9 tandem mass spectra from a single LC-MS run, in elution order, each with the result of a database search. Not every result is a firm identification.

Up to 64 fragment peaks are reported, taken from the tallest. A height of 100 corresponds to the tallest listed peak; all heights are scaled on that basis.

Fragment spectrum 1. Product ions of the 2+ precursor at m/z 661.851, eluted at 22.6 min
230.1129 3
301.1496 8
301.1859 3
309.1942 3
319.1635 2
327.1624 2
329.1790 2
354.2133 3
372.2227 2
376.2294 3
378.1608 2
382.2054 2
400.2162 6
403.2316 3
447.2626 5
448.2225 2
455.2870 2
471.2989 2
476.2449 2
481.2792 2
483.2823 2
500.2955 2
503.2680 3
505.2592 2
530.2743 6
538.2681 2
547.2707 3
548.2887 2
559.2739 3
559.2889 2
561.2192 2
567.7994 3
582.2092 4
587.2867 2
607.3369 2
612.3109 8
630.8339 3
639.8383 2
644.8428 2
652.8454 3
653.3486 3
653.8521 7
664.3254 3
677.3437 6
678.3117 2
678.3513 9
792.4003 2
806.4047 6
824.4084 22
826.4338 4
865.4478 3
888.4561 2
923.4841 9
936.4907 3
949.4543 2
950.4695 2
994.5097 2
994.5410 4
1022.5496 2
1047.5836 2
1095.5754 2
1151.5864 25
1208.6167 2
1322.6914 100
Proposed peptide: VAGTAVFTEKN[+0.9840]GK
Posterior probability: 0.90
Theoretical neutral mass: 1321.6878 Da
Share of listed intensity explained: 60%
Source protein: Superoxide dismutase [Cu-Zn] (SAMN05444388_102317, A0A1M6XA51)
Species: Flavobacterium johnsoniae
Annotation: 319.16: y3+, 447.26: y4+, 677.34: y6+, 824.41: y7+, 923.48: y8+, 994.51: y9+, 1095.58: y10+, 548.29: y10++, 612.31: y12++, 329.18: b4+, 400.22: b5+, 301.15: y3-H2O+, 559.27: y5-NH3+, 806.40: y7-H2O+, 567.80: y11-H2O++, 382.21: b5-H2O+, 481.28: b6-H2O+, 301.19: a4+, 372.22: a5+, 652.85: prec-H2O++, 653.35: prec-NH3++, 1322.69: prec+, 230.11: internal-AGT

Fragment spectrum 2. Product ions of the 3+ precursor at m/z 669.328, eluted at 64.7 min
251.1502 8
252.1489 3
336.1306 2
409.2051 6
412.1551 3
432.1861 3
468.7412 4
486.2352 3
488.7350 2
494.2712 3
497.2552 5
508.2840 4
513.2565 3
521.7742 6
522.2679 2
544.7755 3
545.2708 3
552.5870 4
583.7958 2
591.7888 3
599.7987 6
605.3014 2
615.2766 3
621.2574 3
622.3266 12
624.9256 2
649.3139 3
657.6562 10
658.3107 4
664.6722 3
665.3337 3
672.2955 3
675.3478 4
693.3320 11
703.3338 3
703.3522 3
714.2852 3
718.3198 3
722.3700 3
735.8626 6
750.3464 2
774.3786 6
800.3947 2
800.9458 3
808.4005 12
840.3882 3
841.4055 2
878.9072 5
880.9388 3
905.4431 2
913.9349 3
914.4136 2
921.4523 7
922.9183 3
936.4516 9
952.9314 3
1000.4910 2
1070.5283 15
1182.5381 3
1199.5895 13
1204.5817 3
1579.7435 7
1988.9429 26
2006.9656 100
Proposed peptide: HLTSTYAT[-18.0106]NVQWNVFDK
Posterior probability: 0.90
Theoretical neutral mass: 2004.9694 Da
Share of listed intensity explained: 28%
Source protein: TonB-dependent Receptor Plug Domain (SAMN05444388_10978, A0A1M5S0F2)
Species: Flavobacterium johnsoniae
Annotation: 409.21: y3+, 508.28: y4+, 622.33: y5+, 808.40: y6+, 936.45: y7+, 468.74: y7++, 251.15: b2+, 703.33: b6+, 774.38: b7+, 486.24: b9++, 1070.53: b10+, 599.80: b11++, 605.30: y5-NH3+, 522.27: b5-H2O+, 1579.74: b14-H2O+, 921.45: b16-H2O++, 675.35: a6+, 432.19: internal-YAT[-18.0106]N

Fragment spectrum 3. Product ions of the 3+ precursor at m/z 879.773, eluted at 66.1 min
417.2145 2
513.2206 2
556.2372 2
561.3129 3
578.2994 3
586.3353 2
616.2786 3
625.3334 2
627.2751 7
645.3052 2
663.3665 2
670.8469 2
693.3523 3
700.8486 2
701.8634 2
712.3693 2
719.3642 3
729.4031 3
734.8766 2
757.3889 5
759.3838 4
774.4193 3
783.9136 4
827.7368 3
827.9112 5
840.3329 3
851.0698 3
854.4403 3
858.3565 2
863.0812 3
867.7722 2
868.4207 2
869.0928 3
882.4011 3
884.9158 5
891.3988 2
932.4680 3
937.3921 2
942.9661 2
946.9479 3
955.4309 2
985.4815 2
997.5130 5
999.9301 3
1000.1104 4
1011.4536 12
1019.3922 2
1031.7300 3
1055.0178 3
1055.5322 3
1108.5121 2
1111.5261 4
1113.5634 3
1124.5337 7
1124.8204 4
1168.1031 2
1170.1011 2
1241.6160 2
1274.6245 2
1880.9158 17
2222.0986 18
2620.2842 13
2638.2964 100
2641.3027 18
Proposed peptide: ASGSLNNILDTNKGQIN[+0.9840]GMVSNFNK
Posterior probability: 0.60
Other candidates: ASGSLNNILDTNKGQINGMVSNFN[+0.9840]K (confidence 0.10); ASGSLNNILDTNKGQINGMVSN[+0.9840]FNK (confidence 0.10)
The fragments leave the site open.
Source protein: Phospholipid/cholesterol/gamma-HCH transport system substrate-binding protein (SAMN05444388_10254, A0A1M5IDS1)
Species: Flavobacterium johnsoniae
Annotation for the leading candidate: 1011.45: y9+, 1124.53: y10+, 719.36: y13++, 1880.92: y17+, 997.51: y18++, 2222.10: y20+, 1111.53: y20++, 1168.10: y21++, 757.39: b8+, 985.48: b10+, 693.35: b14++, 1274.62: y24-H2O++, 513.22: b6-NH3+, 627.28: b7-NH3+

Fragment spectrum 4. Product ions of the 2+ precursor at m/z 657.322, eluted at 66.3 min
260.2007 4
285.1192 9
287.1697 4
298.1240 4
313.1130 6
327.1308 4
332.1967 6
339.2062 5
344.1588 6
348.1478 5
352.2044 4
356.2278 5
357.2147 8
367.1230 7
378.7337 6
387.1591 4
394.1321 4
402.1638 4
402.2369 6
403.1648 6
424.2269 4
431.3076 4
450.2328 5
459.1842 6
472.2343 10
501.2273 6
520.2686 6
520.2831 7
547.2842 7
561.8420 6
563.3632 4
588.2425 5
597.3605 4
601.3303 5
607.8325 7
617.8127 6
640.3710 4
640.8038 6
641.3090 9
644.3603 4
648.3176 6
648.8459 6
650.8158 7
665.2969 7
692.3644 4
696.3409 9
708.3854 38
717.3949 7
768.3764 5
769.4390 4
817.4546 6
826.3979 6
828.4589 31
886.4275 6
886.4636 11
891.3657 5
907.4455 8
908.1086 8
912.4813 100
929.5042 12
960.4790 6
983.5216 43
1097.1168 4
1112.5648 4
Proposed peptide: NSQ[+0.9840]AGFYDGILK
Posterior probability: 0.75
Other candidates: NSQ[+0.9840]AGFYDGIIK (confidence 0.15); N[+0.9840]SQAGFYDGIIK (confidence 0.10)
Annotation for the leading candidate: 260.20: y2+, 708.39: y6+, 912.48: y8+, 983.52: y9+, 1112.56: y10+, 402.16: b4+, 459.18: b5+, 313.11: b3-H2O+, 588.24: b6-H2O+, 648.32: prec-H2O++

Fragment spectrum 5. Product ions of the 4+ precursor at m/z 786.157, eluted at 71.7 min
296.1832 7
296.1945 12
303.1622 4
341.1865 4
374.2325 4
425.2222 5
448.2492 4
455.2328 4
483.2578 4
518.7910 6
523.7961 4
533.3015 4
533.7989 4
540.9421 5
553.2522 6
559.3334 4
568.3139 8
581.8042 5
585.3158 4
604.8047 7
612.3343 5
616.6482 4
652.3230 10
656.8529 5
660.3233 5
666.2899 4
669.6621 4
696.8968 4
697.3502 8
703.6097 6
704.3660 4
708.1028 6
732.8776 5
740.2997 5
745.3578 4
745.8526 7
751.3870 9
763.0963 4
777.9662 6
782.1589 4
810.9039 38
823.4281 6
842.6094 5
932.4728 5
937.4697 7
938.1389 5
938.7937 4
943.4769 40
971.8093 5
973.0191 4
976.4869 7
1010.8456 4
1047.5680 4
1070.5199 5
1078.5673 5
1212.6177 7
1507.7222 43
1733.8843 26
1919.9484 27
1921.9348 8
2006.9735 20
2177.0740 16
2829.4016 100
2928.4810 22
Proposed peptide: LTVPGNHFVVASGELIN[+0.9840]GQEVFSADHFKK
Posterior probability: 0.55
Other candidates: LTVPGNHFVVASGELINGQ[+0.9840]EVFSADHFKK (confidence 0.30)
The fragments leave the site open.
Source protein: Peptidase M1 membrane alanine aminopeptidase domain-containing protein (SAMN05444388_104142, A0A1M5MDU4)
Species: Flavobacterium johnsoniae
Annotation for the leading candidate: 559.33: y4+, 1078.57: y9+, 1507.72: y13+, 810.90: y14++, 540.94: y14+++, 1733.88: y15+, 1919.95: y17+, 2006.97: y18+, 669.66: y18+++, 2177.07: y20+, 943.48: y26+++, 976.49: y27+++, 483.26: b9++, 568.31: b11++, 745.36: y13-H2O++, 745.85: y13-NH3++, 296.19: b3-H2O+, 425.22: b8-NH3++, 1047.57: b10-NH3+, 523.80: b10-H2O++, 553.25: internal-PGNHF, 652.32: internal-PGNHFV

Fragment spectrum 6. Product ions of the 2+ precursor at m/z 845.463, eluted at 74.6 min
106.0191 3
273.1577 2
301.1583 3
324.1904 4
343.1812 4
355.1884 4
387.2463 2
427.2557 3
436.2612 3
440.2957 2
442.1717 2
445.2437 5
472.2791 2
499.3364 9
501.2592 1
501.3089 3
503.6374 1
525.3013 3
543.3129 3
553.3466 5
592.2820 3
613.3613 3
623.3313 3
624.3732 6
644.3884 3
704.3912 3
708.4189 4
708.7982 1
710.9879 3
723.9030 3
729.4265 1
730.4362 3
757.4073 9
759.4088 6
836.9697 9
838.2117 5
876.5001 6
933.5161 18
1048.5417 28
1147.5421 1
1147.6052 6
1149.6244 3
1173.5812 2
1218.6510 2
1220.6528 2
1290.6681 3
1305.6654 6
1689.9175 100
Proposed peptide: ATVLSAVDGFTEPVKR
Posterior probability: 0.99
Theoretical neutral mass: 1688.9097 Da
Share of listed intensity explained: 67%
Source protein: Putative porin (SAMN05444388_11364, A0A1M5UA42)
Species: Flavobacterium johnsoniae
Annotation: 499.34: y4+, 729.43: y6+, 876.50: y7+, 933.52: y8+, 1048.54: y9+, 1147.61: y10+, 1218.65: y11+, 1305.67: y12+, 759.41: y14++, 472.28: b5+, 543.31: b6+, 757.41: b8+, 525.30: b6-H2O+, 624.37: b7-H2O+, 1173.58: b12-H2O+, 1689.92: prec+

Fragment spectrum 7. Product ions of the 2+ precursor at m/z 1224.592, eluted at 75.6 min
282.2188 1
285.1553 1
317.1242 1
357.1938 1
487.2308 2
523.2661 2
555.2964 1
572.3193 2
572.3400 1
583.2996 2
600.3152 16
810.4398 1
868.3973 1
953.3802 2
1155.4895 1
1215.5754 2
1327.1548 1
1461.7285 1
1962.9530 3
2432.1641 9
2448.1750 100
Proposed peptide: GINAMLPIQQNLSNGNMEANYR
Posterior probability: 0.90
Theoretical neutral mass: 2447.1686 Da
Share of listed intensity explained: 85%
Source protein: Transporter (SAMN05444388_102590, A0A1M5JLB0)
Species: Flavobacterium johnsoniae
Annotation: 523.27: y4+, 1155.49: y10+, 285.16: b3+, 487.23: b5+, 600.32: b6+, 810.44: b8+, 583.30: b6-NH3+, 572.32: a6+, 1215.58: prec-H2O++, 2448.18: prec+

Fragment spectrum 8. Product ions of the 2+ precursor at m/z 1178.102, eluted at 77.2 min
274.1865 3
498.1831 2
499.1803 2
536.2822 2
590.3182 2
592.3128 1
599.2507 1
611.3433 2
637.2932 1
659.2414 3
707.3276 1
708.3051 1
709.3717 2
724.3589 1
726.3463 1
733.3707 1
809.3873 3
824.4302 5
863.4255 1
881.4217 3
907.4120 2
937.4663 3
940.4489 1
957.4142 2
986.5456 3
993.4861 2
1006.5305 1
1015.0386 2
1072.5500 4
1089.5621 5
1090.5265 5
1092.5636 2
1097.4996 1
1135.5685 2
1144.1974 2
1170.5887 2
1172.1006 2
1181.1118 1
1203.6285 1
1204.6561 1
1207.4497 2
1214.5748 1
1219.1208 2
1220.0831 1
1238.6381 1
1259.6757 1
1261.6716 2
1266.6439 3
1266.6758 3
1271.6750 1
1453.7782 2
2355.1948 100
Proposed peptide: DPNGNIIVN[+0.9840]SAGIPLATNGFDVR
Posterior probability: 0.25
Other candidates: DPNGNIIVNSAGIPLATN[+0.9840]GFDVR (confidence 0.15); DPNGN[+0.9840]IIVNSAGIPLATNGFDVR (confidence 0.10); DPN[+0.9840]GNIIVNSAGIPLATNGFDVR (confidence 0.10)
The fragments leave the site open.
Annotation for the leading candidate: 274.19: y2+, 536.28: y4+, 1089.56: y10+, 1259.68: y12+, 709.37: y14++, 986.55: y19++, 1015.04: y20++, 724.36: b7+, 1266.64: b13+, 1072.55: y10-NH3+, 1006.53: y20-NH3++, 707.33: b7-NH3+, 1238.64: a13+, 2355.19: prec+

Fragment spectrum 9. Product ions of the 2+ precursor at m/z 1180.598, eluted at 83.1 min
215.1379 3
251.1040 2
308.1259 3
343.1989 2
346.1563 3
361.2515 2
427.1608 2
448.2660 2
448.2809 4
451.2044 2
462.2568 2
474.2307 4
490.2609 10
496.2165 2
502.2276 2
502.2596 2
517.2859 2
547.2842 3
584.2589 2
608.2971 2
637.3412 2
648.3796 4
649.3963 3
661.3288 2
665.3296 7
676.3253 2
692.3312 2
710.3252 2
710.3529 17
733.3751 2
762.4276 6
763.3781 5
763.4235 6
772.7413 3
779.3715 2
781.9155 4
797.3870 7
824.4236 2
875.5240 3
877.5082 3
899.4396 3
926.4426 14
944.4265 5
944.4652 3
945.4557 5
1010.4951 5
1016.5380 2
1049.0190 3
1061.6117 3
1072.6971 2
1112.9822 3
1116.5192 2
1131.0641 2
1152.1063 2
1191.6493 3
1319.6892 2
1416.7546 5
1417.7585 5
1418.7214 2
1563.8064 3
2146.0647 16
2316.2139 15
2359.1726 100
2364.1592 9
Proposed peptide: TIQFGYSFPQ[+0.9840]EWINSISLTK
Posterior probability: 0.85
Other candidates: TIQFGYSFPQEWIN[+0.9840]SISLTK (confidence 0.05)
The fragments leave the site open.
Theoretical neutral mass: 2359.1736 Da
Share of listed intensity explained: 32%
Source protein: TonB-linked outer membrane protein, SusC/RagA family (SAMN05444388_101374, A0A1M5GE35)
Species: Flavobacterium johnsoniae
Annotation for the leading candidate: 361.25: y3+, 448.28: y4+, 762.43: y7+, 875.52: y8+, 1061.61: y9+, 1319.69: y11+, 1416.75: y12+, 1563.81: y13+, 2146.06: y18+, 215.14: b2+, 343.20: b3+, 490.26: b4+, 547.28: b5+, 710.35: b6+, 797.39: b7+, 944.47: b8+, 692.33: b6-H2O+, 779.37: b7-H2O+, 926.44: b8-H2O+, 308.13: internal-GYS, 1417.76: y12+ iso1

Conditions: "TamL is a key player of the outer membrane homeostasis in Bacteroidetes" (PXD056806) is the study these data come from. The analysed material came from Flavobacterium johnsoniae. The sample: medium: CYE medium. The peptides result from digestion with trypsin. Measured on timsTOF Pro.